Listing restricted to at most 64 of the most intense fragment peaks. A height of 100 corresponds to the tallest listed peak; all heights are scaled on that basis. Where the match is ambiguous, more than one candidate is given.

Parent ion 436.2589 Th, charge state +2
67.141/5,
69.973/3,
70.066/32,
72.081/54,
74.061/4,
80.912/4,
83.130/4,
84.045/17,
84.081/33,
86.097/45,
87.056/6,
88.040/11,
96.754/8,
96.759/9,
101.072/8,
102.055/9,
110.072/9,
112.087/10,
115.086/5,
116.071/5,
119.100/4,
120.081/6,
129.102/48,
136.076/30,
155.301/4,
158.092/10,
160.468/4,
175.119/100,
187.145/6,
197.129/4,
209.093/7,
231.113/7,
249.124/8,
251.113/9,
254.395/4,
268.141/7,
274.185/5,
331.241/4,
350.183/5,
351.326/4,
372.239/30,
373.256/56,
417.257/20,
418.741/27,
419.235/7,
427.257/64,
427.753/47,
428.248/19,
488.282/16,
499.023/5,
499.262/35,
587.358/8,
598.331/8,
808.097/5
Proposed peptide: QRVDVVR
Estimated probability: 99%
Alternative assignments: nothing close
Precursor mass error: -0.3 ppm | Share of listed intensity explained: 45% | Bonds covered: 5 of 6 | Protein: Guanine nucleotide-binding protein subunit alpha (TRIADDRAFT_64258, B3S7R3) | Residues whose order the peaks leave open: Q1-R2
Interpreted peaks: 72.081: V immonium, 84.045: Q-17 immonium, 88.040: D immonium, 101.072: a1, 112.087: R-17 immonium, 158.092: y1-17, 175.119: y1, 268.141: b2-17, 274.185: y2, 373.256: y3, 427.257: prec-18^2, 488.282: y4, 499.262: b4, 587.358: y5, 598.331: b5

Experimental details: Origin (species): Trichoplax sp. H2. Sample conditions: material: whole animals. enzyme=trypsin. Instrument: Q Exactive, HCD.